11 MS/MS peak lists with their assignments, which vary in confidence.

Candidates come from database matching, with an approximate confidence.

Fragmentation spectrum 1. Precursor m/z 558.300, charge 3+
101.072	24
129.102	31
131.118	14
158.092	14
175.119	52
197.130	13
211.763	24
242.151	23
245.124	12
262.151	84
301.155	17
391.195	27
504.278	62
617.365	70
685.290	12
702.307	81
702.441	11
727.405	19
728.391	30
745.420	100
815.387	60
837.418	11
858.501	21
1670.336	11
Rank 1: KGN(+0.98)TGENLLQLLESR - about even; or KGNTGEN(+0.98)LLQLLESR - about even
Taxon: Cupriavidus necator
Peak annotations under the best match:
101.072	24	imm Q
129.102	31	?
131.118	14	?
158.092	14	y1-NH3
175.119	52	y1
197.130	13	?
211.763	24	?
242.151	23	int LQ
245.124	12	y2-NH3
262.151	84	y2
301.155	17	b3
391.195	27	y3
504.278	62	y4
617.365	70	y5
685.290	12	b7-NH3
702.307	81	b7
702.441	11	?
727.405	19	y6-H2O
728.391	30	y6-NH3
745.420	100	y6
815.387	60	b8
837.418	11	?
858.501	21	y7
1670.336	11	?

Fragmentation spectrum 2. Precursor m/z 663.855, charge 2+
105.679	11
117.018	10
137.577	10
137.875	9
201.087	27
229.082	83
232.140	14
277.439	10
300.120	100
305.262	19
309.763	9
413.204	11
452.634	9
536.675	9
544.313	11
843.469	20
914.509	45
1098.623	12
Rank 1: (+26.02)-SDALADALLQAGR - more likely than not
Peak annotations:
105.679	11	?
117.018	10	?
137.577	10	?
137.875	9	?
201.087	27	a2
229.082	83	b2
232.140	14	y2
277.439	10	?
300.120	100	b3
305.262	19	?
309.763	9	?
413.204	11	b4
452.634	9	?
536.675	9	?
544.313	11	y5
843.469	20	y8
914.509	45	y9
1098.623	12	y11

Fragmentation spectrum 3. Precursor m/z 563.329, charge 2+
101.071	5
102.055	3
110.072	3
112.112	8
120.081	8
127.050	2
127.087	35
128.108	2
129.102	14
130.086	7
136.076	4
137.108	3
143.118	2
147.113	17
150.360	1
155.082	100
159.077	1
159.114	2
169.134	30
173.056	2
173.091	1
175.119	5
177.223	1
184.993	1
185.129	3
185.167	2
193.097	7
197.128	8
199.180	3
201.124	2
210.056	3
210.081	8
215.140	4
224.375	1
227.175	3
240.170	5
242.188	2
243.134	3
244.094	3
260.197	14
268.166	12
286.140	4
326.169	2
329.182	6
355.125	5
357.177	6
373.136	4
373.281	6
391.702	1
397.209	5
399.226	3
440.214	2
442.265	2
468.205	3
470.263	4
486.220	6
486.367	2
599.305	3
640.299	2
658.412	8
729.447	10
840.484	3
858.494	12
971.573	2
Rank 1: (+26.02)-AGIEAGDIILK - highly likely
Bond coverage: 8 of 10
Taxon: Cupriavidus necator
Peak annotations:
101.071	5	?
102.055	3	imm E
110.072	3	?
112.112	8	?
120.081	8	?
127.050	2	?
127.087	35	a2
128.108	2	?
129.102	14	y1-H2O
130.086	7	y1-NH3
136.076	4	?
137.108	3	?
143.118	2	?
147.113	17	y1
150.360	1	?
155.082	100	b2
159.077	1	?
159.114	2	?
169.134	30	?
173.056	2	int GD
173.091	1	?
175.119	5	?
177.223	1	?
184.993	1	?
185.129	3	?
185.167	2	?
193.097	7	?
197.128	8	?
199.180	3	int II-CO
201.124	2	?
210.056	3	?
210.081	8	?
215.140	4	int IE-CO
224.375	1	?
227.175	3	int II
240.170	5	a3
242.188	2	y2-H2O
243.134	3	int IE
244.094	3	int AGD
260.197	14	y2
268.166	12	b3
286.140	4	int GDI
326.169	2	?
329.182	6	?
355.125	5	?
357.177	6	int AGDI
373.136	4	int EAGD
373.281	6	y3
391.702	1	?
397.209	5	b4
399.226	3	int GDII
440.214	2	?
442.265	2	?
468.205	3	?
470.263	4	?
486.220	6	?
486.367	2	y4
599.305	3	?
640.299	2	b7
658.412	8	y6
729.447	10	y7
840.484	3	y8-H2O
858.494	12	y8
971.573	2	y9

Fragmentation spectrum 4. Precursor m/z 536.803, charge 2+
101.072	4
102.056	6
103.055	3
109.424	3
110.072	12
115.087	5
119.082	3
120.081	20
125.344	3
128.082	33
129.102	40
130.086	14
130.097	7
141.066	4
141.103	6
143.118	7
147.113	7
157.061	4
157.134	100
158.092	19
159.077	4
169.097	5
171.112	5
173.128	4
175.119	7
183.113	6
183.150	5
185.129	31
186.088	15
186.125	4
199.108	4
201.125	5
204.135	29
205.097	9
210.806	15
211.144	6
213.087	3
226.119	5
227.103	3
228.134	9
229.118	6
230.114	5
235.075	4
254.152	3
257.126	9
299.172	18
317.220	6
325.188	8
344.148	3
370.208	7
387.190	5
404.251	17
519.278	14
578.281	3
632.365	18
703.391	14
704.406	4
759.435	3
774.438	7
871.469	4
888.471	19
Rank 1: unidentified

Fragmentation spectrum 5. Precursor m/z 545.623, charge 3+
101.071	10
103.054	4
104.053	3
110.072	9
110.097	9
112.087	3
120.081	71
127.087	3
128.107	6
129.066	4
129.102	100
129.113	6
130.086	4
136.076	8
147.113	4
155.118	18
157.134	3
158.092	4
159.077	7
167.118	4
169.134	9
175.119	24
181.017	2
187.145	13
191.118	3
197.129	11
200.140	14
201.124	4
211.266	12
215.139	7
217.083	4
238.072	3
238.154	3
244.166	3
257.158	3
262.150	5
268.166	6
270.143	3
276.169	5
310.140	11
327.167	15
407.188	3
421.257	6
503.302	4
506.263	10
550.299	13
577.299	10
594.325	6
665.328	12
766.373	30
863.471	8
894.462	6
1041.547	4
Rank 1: (+26.02)-KGDPVAFKTDEFVR - highly likely
Bond coverage: 10 of 13
Taxon: Cupriavidus necator
Peak annotations:
101.071	10	?
103.054	4	?
104.053	3	?
110.072	9	?
110.097	9	?
112.087	3	imm R-NH3
120.081	71	imm F
127.087	3	?
128.107	6	?
129.066	4	?
129.102	100	?
129.113	6	imm R
130.086	4	?
136.076	8	?
147.113	4	?
155.118	18	b1
157.134	3	?
158.092	4	y1-NH3
159.077	7	?
167.118	4	?
169.134	9	int PV-CO
175.119	24	y1
181.017	2	?
187.145	13	?
191.118	3	?
197.129	11	int PV
200.140	14	?
201.124	4	?
211.266	12	?
215.139	7	?
217.083	4	int TD
238.072	3	?
238.154	3	?
244.166	3	?
257.158	3	y2-NH3
262.150	5	b5++
268.166	6	int PVA
270.143	3	?
276.169	5	int FK
310.140	11	b3-NH3
327.167	15	b3
407.188	3	?
421.257	6	y3
503.302	4	?
506.263	10	b5-NH3
550.299	13	y4
577.299	10	b6-NH3
594.325	6	b6
665.328	12	y5
766.373	30	y6
863.471	8	?
894.462	6	y7
1041.547	4	y8

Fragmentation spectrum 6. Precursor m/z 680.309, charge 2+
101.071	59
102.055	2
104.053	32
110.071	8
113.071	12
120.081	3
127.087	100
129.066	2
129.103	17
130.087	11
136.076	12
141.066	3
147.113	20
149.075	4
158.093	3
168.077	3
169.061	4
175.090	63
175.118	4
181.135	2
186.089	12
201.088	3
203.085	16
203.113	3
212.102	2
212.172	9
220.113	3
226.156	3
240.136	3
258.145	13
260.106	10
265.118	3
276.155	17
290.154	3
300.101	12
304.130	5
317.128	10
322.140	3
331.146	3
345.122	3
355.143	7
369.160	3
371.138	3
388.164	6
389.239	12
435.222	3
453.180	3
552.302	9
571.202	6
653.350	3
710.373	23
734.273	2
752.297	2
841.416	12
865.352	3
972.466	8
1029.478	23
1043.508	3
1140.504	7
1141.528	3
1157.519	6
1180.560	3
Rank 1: AMQGMMGTYLEK - almost certain
Bond coverage: 10 of 11
Taxon: Cupriavidus necator
Peptide ends: one end was not made by the enzyme
Peak annotations:
101.071	59	imm Q
102.055	2	imm E
104.053	32	imm M
110.071	8	?
113.071	12	?
120.081	3	?
127.087	100	?
129.066	2	?
129.103	17	y1-H2O
130.087	11	y1-NH3
136.076	12	imm Y
141.066	3	?
147.113	20	y1
149.075	4	?
158.093	3	int QG-CO
168.077	3	?
169.061	4	?
175.090	63	a2
175.118	4	?
181.135	2	?
186.089	12	int QG
201.088	3	?
203.085	16	b2
203.113	3	?
212.102	2	?
212.172	9	?
220.113	3	?
226.156	3	?
240.136	3	?
258.145	13	y2-H2O
260.106	10	int MQ
265.118	3	int TY
276.155	17	y2
290.154	3	?
300.101	12	?
304.130	5	int GTY-H2O
317.128	10	int MQG
322.140	3	int GTY
331.146	3	b3
345.122	3	?
355.143	7	?
369.160	3	?
371.138	3	b4-NH3
388.164	6	b4
389.239	12	y3
435.222	3	int GTYL
453.180	3	int MGTY
552.302	9	y4
571.202	6	?
653.350	3	y5
710.373	23	y6
734.273	2	?
752.297	2	?
841.416	12	y7
865.352	3	?
972.466	8	y8
1029.478	23	y9
1043.508	3	?
1140.504	7	y10-NH3
1141.528	3	?
1157.519	6	y10
1180.560	3	?

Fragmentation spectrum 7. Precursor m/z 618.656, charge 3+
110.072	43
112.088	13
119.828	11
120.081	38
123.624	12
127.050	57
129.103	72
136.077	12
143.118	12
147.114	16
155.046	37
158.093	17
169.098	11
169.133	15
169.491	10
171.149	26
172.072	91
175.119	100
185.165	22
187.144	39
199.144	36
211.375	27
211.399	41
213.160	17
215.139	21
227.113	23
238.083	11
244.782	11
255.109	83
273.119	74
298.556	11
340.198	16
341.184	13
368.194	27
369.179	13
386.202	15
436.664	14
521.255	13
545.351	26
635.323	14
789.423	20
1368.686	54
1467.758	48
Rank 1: GNTLVVVEHDEDTIRR with an M+1 precursor - almost certain
Bond coverage: 8 of 15
Taxon: Cupriavidus necator
Peak annotations:
110.072	43	imm H
112.088	13	imm R-NH3
119.828	11	?
120.081	38	?
123.624	12	?
127.050	57	?
129.103	72	?
136.077	12	?
143.118	12	?
147.114	16	?
155.046	37	b2-NH3
158.093	17	y1-NH3
169.098	11	?
169.133	15	?
169.491	10	?
171.149	26	int VV-CO
172.072	91	b2
175.119	100	y1
185.165	22	int LV-CO
187.144	39	int TL-CO
199.144	36	int VV
211.375	27	?
211.399	41	?
213.160	17	int LV
215.139	21	int TL
227.113	23	?
238.083	11	?
244.782	11	?
255.109	83	b3-H2O
273.119	74	b3
298.556	11	?
340.198	16	?
341.184	13	?
368.194	27	b4-H2O
369.179	13	b4-NH3
386.202	15	b4
436.664	14	?
521.255	13	y8++
545.351	26	y4
635.323	14	?
789.423	20	y6
1368.686	54	y11
1467.758	48	y12

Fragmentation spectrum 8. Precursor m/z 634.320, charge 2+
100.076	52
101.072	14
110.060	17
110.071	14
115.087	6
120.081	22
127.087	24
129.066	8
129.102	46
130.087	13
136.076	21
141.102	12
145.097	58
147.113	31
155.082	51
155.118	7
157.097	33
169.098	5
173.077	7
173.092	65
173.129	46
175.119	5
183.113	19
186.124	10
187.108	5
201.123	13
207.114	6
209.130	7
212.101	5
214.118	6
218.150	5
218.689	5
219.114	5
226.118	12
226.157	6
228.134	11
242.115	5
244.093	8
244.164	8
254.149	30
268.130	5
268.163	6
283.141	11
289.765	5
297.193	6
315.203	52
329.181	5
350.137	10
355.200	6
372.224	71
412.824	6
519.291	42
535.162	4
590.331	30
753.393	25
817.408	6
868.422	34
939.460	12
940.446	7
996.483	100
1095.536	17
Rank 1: ATVGAN(+0.98)YAFGPAK - almost certain
Bond coverage: 11 of 12
Taxon: Cupriavidus necator
Peak annotations:
100.076	52	?
101.072	14	int GA-CO
110.060	17	?
110.071	14	?
115.087	6	?
120.081	22	imm F
127.087	24	?
129.066	8	int GA
129.102	46	y1-H2O
130.087	13	y1-NH3
136.076	21	imm Y
141.102	12	int PA-CO
145.097	58	a2
147.113	31	y1
155.082	51	b2-H2O
155.118	7	?
157.097	33	int VG
169.098	5	int PA
173.077	7	?
173.092	65	b2
173.129	46	?
175.119	5	?
183.113	19	?
186.124	10	?
187.108	5	?
201.123	13	y2-NH3
207.114	6	?
209.130	7	?
212.101	5	?
214.118	6	?
218.150	5	y2
218.689	5	?
219.114	5	int AF
226.118	12	int GPA
226.157	6	?
228.134	11	int VGA
242.115	5	?
244.093	8	int GAN(+0.98)
244.164	8	a3
254.149	30	b3-H2O
268.130	5	?
268.163	6	?
283.141	11	?
289.765	5	?
297.193	6	y3-H2O
315.203	52	y3
329.181	5	b4
350.137	10	int AN(+0.98)Y
355.200	6	y4-NH3
372.224	71	y4
412.824	6	?
519.291	42	y5
535.162	4	?
590.331	30	y6
753.393	25	y7
817.408	6	?
868.422	34	y8
939.460	12	y9
940.446	7	?
996.483	100	y10
1095.536	17	y11

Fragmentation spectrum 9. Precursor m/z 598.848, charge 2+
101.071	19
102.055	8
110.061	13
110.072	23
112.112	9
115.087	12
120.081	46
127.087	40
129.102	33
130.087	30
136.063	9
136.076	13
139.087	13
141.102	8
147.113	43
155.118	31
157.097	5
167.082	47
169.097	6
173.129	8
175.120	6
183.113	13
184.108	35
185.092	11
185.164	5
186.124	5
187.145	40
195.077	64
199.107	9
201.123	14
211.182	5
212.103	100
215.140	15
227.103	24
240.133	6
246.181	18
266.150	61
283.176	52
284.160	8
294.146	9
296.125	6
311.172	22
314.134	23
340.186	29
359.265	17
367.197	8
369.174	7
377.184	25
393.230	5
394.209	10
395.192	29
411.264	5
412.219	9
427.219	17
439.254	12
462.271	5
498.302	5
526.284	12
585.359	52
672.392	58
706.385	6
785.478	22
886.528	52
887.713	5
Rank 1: (+26.02)-QGVTLSPELVK - more likely than not
Peak annotations:
101.071	19	imm Q
102.055	8	imm E
110.061	13	?
110.072	23	?
112.112	9	?
115.087	12	?
120.081	46	?
127.087	40	a1
129.102	33	y1-H2O
130.087	30	y1-NH3
136.063	9	?
136.076	13	?
139.087	13	?
141.102	8	?
147.113	43	y1
155.118	31	?
157.097	5	int GV
167.082	47	int SP-H2O
169.097	6	?
173.129	8	int VT-CO
175.120	6	?
183.113	13	int VT-H2O
184.108	35	a2
185.092	11	int SP
185.164	5	?
186.124	5	?
187.145	40	int TL-CO
195.077	64	b2-NH3
199.107	9	int PE-CO
201.123	14	int VT
211.182	5	?
212.103	100	b2
215.140	15	int TL
227.103	24	int PE
240.133	6	?
246.181	18	y2
266.150	61	?
283.176	52	a3
284.160	8	?
294.146	9	b3-NH3
296.125	6	int SPE-H2O
311.172	22	b3
314.134	23	int SPE
340.186	29	int PEL
359.265	17	y3
367.197	8	?
369.174	7	?
377.184	25	?
393.230	5	?
394.209	10	b4-H2O
395.192	29	b4-NH3
411.264	5	?
412.219	9	b4
427.219	17	int LSPE
439.254	12	int PELV
462.271	5	?
498.302	5	?
526.284	12	?
585.359	52	y5
672.392	58	y6
706.385	6	?
785.478	22	y7
886.528	52	y8
887.713	5	?

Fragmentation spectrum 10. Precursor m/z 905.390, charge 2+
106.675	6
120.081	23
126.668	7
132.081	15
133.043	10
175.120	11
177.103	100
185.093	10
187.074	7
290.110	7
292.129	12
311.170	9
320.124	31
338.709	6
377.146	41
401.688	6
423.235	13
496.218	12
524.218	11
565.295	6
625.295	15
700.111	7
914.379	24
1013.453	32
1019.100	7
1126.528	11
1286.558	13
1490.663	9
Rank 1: (+57.02)-FDGFC(+57.02)IVSSDSDFTR - more likely than not
Peak annotations:
106.675	6	?
120.081	23	imm F
126.668	7	?
132.081	15	?
133.043	10	imm C(cam)
175.120	11	y1
177.103	100	a1
185.093	10	?
187.074	7	?
290.110	7	?
292.129	12	a2
311.170	9	?
320.124	31	b2
338.709	6	?
377.146	41	b3
401.688	6	?
423.235	13	y3
496.218	12	a4
524.218	11	b4
565.295	6	?
625.295	15	y5
700.111	7	?
914.379	24	y8
1013.453	32	y9
1019.100	7	?
1126.528	11	y10
1286.558	13	y11
1490.663	9	y13

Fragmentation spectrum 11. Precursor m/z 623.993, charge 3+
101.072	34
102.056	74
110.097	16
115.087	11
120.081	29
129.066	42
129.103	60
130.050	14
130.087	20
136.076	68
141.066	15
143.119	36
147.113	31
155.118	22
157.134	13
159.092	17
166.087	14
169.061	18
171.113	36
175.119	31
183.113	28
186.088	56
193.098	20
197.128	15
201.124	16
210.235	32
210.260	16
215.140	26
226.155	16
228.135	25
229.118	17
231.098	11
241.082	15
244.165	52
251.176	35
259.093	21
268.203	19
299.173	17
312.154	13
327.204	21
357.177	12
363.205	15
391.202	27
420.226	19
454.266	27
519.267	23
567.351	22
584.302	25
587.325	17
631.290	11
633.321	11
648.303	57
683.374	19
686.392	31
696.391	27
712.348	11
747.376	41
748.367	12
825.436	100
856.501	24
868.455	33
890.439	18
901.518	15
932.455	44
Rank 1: (+26.02)-LKADLEEIGQVEQM(+15.99)PK - highly likely
Bond coverage: 12 of 15
Taxon: Cupriavidus necator
Peak annotations:
101.072	34	imm Q
102.056	74	imm E
110.097	16	?
115.087	11	?
120.081	29	?
129.066	42	?
129.103	60	y1-H2O
130.050	14	?
130.087	20	y1-NH3
136.076	68	?
141.066	15	?
143.119	36	?
147.113	31	y1
155.118	22	?
157.134	13	?
159.092	17	?
166.087	14	?
169.061	18	?
171.113	36	?
175.119	31	?
183.113	28	?
186.088	56	?
193.098	20	?
197.128	15	?
201.124	16	?
210.235	32	?
210.260	16	?
215.140	26	?
226.155	16	y2-H2O
228.135	25	?
229.118	17	?
231.098	11	?
241.082	15	?
244.165	52	y2
251.176	35	b2-NH3
259.093	21	?
268.203	19	b2
299.173	17	int IGQ
312.154	13	?
327.204	21	y3-CH4SO
357.177	12	int QVE
363.205	15	?
391.202	27	y3
420.226	19	?
454.266	27	b4
519.267	23	y4
567.351	22	b5
584.302	25	y5-CH4SO
587.325	17	?
631.290	11	?
633.321	11	?
648.303	57	y5
683.374	19	y6-CH4SO
686.392	31	?
696.391	27	b6
712.348	11	?
747.376	41	y6
748.367	12	?
825.436	100	b7
856.501	24	?
868.455	33	y8-CH4SO
890.439	18	?
901.518	15	?
932.455	44	y8

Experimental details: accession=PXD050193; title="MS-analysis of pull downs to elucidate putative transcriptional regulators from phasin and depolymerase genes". The sample was obtained from Cupriavidus necator H16. Biotinylated promoter DNA on streptavidin magnetic beads pulled down proteins from French-press lysates. Eluates were separated by SDS-PAGE, then in-gel reduced, alkylated and trypsin-digested, and desalted on C18 StageTips. Analysis used a 50 cm C18 nanoLC column on a Q Exactive HF, DDA top10 HCD. Enzyme used for proteolysis: trypsin. The instrument used was Q Exactive HF. Peaks come from MaxQuant's processed lists, in which most multiply charged fragments are given as 1+.